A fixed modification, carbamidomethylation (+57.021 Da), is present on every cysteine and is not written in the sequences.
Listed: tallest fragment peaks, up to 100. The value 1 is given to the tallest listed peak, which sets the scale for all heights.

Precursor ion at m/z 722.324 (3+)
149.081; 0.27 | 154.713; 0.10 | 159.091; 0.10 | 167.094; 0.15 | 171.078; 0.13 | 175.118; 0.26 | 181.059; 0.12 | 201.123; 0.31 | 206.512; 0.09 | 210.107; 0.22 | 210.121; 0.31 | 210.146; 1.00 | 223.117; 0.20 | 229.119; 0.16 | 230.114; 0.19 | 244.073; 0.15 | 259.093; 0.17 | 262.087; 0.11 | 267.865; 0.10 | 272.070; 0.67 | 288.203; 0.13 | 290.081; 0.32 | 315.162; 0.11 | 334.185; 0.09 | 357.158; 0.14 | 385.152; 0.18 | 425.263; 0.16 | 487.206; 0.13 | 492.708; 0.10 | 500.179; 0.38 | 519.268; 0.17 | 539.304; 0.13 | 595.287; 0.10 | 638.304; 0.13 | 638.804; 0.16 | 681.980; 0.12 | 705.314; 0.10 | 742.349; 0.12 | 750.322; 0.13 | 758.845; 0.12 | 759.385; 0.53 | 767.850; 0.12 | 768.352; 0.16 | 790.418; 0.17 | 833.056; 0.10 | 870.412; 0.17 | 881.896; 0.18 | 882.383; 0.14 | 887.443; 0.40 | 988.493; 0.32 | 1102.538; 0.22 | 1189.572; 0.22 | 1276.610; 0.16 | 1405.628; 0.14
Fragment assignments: 175.118 = y1+ | 201.123 = internal ID-CO | 229.119 = internal ID | 230.114 = internal TQ | 259.093 = internal EE | 262.087 = a2+ | 272.070 = b2-H2O+ | 288.203 = y2+ | 290.081 = b2+ | 385.152 = b3-H2O+ | 425.263 = y3+ | 487.206 = internal DIEE | 500.179 = b4-H2O+ | 539.304 = y4+ | 595.287 = y10++ | 638.804 = y11++ | 742.349 = y6-NH3+ | 758.845 = y13-H2O++ | 759.385 = y6+ | 767.850 = y13++ | 768.352 = y13++ isotope | 870.412 = y7-NH3+ | 881.896 = y15++ | 887.443 = y7+ | 988.493 = y8+ | 1102.538 = y9+ | 1189.572 = y10+ | 1276.610 = y11+ | 1405.628 = y12+
Peptide candidates:
* ECIDIEESSNTQGYNHIR, 99%
Calculated mass: 2163.9491 Da; Matched intensity: 59%; Measured neutral mass: 2163.950 Da; Residues the ladder does not order: E1-C2, D4-I5, G13-Y14

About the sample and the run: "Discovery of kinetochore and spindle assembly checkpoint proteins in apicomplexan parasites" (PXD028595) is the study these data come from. Origin (species): Plasmodium berghei anka. Mass spectrometer: Q Exactive HF.